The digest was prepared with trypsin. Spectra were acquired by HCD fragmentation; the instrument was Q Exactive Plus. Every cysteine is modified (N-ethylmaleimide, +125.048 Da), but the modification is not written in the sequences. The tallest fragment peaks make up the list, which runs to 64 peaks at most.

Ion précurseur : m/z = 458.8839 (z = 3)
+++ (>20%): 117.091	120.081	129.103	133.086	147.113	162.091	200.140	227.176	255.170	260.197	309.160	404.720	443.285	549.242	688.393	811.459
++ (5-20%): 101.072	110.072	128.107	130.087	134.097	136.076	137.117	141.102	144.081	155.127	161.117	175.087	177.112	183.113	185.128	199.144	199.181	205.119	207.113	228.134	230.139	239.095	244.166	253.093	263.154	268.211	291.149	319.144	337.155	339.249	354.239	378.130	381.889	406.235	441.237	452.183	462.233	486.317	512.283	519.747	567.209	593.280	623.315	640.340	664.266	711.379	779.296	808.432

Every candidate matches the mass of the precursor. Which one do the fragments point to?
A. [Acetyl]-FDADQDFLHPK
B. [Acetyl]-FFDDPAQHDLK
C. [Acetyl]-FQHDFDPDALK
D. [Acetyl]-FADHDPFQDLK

Choose B, [Acetyl]-FFDDPAQHDLK.

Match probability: 0.85
Marked peaks: 147.113: y1, 260.197: y2, 512.283: y4, 640.340: y5, 711.379: y6, 808.432: y7, 404.720: y7(2+), 462.233: y8(2+), 519.747: y9(2+), 593.280: y10(2+), 337.155: b2, 452.183: b3, 567.209: b4, 664.266: b5, 129.103: y1-H2O, 130.087: y1-NH3, 623.315: y5-NH3, 319.144: b2-H2O, 162.091: a1, 309.160: a2, 253.093: internal HD, 378.130: internal FDD, 549.242: internal PAQHD, 101.072: immonium Q, 110.072: immonium H, 120.081: immonium F